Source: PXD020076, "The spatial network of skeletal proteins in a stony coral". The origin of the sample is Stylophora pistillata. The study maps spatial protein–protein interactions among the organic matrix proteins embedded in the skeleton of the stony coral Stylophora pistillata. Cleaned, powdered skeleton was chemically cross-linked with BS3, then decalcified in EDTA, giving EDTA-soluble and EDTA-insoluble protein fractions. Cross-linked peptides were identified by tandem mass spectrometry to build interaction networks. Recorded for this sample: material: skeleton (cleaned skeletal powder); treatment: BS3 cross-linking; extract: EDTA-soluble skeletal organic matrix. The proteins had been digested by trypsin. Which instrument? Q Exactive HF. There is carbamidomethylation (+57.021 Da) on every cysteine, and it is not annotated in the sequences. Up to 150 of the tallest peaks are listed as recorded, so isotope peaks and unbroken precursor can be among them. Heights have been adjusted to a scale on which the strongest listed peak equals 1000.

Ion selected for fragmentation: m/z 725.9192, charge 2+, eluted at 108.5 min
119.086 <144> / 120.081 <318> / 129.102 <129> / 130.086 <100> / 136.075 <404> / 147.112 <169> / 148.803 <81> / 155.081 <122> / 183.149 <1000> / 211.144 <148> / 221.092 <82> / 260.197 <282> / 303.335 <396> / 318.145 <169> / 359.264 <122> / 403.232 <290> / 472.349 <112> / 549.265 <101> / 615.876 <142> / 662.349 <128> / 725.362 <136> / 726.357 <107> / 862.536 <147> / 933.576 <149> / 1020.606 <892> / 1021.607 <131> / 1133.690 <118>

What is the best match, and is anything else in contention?
YGPISAYQVIVLK [0.99]

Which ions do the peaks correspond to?
147.112 [y1] | 260.197 [y2] | 359.264 [y3] | 472.349 [y4] | 862.536 [y7] | 933.576 [y8] | 1020.606 [y9] | 1133.690 [y10] | 615.876 [y11^2] | 221.092 [b2] | 318.145 [b3] | 129.102 [y1-H2O] | 130.086 [y1-NH3] | 155.081 [GP internal] | 183.149 [PI-CO internal] | 211.144 [PI internal] | 136.075 [imm Y] | 1021.607 [y9 isotope]

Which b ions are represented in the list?
b2 and b3.